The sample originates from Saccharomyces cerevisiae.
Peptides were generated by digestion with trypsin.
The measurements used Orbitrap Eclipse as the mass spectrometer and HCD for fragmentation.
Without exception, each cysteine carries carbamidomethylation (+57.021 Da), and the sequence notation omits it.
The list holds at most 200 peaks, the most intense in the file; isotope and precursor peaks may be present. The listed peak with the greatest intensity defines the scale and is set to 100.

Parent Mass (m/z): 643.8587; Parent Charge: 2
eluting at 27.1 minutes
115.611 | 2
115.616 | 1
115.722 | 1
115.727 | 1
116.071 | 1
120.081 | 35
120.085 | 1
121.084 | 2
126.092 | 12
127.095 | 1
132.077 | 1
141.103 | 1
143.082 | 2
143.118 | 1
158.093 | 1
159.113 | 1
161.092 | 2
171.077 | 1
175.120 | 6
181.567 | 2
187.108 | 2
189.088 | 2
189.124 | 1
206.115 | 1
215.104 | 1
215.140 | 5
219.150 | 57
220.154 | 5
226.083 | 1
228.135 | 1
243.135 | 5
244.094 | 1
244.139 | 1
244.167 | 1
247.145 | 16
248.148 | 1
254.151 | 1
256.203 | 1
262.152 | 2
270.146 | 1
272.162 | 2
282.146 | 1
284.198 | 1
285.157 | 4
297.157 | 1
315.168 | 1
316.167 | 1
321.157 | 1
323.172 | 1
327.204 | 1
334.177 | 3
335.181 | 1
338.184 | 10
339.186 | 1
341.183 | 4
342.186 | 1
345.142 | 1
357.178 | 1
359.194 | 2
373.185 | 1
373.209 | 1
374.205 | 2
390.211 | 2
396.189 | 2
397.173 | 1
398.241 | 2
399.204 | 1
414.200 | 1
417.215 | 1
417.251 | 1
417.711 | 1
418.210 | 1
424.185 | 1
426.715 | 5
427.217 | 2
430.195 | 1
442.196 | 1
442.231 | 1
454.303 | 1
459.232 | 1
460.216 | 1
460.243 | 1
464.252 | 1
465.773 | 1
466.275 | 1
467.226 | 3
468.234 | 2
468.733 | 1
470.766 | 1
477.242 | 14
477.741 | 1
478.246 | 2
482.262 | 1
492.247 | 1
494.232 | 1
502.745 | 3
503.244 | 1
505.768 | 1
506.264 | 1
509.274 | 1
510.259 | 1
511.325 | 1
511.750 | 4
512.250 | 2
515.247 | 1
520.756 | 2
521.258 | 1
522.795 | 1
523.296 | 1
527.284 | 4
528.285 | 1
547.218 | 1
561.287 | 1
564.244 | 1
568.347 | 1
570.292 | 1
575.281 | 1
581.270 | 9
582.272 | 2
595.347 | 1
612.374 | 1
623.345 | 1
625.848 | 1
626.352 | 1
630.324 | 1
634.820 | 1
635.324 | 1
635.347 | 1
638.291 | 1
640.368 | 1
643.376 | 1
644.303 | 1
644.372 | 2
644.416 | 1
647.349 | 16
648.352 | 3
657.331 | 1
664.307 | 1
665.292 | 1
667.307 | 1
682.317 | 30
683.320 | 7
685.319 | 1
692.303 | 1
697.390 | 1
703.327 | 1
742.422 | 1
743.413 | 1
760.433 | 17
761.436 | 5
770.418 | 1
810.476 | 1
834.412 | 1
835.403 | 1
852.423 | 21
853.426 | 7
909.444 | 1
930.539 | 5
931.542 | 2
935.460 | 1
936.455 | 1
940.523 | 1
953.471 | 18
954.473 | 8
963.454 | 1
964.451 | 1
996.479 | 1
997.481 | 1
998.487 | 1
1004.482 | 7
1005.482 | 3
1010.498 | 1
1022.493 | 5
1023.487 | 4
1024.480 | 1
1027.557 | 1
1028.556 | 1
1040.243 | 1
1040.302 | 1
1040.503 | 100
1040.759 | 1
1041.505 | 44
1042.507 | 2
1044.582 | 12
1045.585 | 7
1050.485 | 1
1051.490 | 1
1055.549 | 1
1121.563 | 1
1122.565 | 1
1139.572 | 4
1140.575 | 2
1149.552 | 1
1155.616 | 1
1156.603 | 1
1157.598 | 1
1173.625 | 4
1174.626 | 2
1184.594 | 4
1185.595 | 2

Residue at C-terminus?
Arginine, R.

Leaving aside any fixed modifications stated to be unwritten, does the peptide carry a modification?
Yes. The peptide carries the following: acetylation on K4 and acetylation on K6.

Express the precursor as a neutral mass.
The calculation (m/z − 1.00728) × 2 returns 1285.703 Da.

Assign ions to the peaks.
y1 (175.120), y2 (262.152), y3 (390.211), y4 (477.242), y5 (647.349), y6 (760.433), y7 (930.539), y7^2 (465.773), y8 (1044.582), y8^2 (522.795), y9 (1173.625), b2 (243.135), b3 (357.178), b4 (527.284), b5 (640.368), b6 (810.476), y1-NH3 (158.093), y3-NH3 (373.185), y4-H2O (459.232), y4-NH3 (460.216), y5-NH3 (630.324), y6-H2O (742.422), y6-NH3 (743.413), y8-NH3 (1027.557), y9-H2O (1155.616), y9-NH3 (1156.603), b4-H2O (509.274), b4-NH3 (510.259), b5-NH3 (623.345), a2 (215.140), a5 (612.374), parent-NH3^2 (635.347), ENK(+42.01)-H2O internal (396.189), NK(+42.01)L internal (398.241), ENK(+42.01) internal (414.200), K(+42.01)LK(+42.01) internal (454.303), NK(+42.01)LK(+42.01) internal (568.347), Imm-K(ac)-NH3 (126.092), Imm-K(ac) (143.118), Imm-K(ac)-NH3 iso1 (127.095), b2 iso1 (244.139), y7^2 iso1 (466.275), y4 iso1 (478.246), y8^2 iso1 (523.296), b4 iso1 (528.285), y5 iso1 (648.352), y6 iso1 (761.436), y7 iso1 (931.542), y8-NH3 iso1 (1028.556), y8 iso1 (1045.585), y9-NH3 iso1 (1157.598), y9 iso1 (1174.626)

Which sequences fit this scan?
#1 IENK(+42.01)LK(+42.01)SQSR, probability 90%

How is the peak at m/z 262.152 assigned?
The signal at m/z 262.152 corresponds to y2, namely the last 2 residues (SR), charge 1+.

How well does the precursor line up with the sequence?
+3.0 ppm, based on a calculated m/z of 643.8568.